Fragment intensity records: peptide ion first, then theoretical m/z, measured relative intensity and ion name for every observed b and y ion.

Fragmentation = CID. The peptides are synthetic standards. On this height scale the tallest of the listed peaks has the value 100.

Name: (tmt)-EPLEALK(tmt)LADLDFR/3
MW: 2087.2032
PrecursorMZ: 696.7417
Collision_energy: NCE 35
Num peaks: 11
322.19 22 y2
359.21 4 b1
550.30 6 y4
620.39 2 b7^2
676.93 2 b8^2
712.45 1 b9^2
769.96 14 b10^2
826.51 2 b11^2
865.51 3 y13^2
884.02 100 b12^2
957.55 1 b13^2

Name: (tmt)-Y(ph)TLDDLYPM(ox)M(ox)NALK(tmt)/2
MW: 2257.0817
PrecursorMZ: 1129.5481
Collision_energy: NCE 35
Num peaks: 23
376.28 7 y1
473.20 3 b1
489.36 4 y2
560.40 3 y3
574.25 2 b2
674.44 3 y4
687.33 3 b3
802.36 33 b4
821.48 3 y5
917.39 42 b5
968.51 1 y6
1030.47 21 b6
1065.56 100 y7
1193.53 62 b7
1228.63 10 y8
1341.71 19 y9
1437.62 2 b9
1456.74 14 y10
1571.76 2 y11
1698.70 1 b11
1769.74 2 b12
1785.90 1 y13
1882.82 4 b13

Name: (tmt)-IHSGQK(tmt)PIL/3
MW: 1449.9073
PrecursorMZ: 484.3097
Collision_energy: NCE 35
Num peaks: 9
240.66 1 b2^2
312.69 2 b4^2
342.24 20 y3
343.25 6 b1
376.72 6 b5^2
555.35 100 b6^2
567.35 1 b3
624.37 1 b4
699.50 4 y4

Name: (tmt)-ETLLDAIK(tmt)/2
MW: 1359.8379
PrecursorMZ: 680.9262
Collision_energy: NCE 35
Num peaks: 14
359.21 14 b1
376.28 28 y1
460.26 13 b2
489.36 12 y2
560.40 100 y3
573.34 24 b3
675.42 11 y4
686.43 6 b4
788.51 19 y5
801.46 98 b5
872.49 18 b6
901.59 11 y6
985.58 18 b7
1002.64 20 y7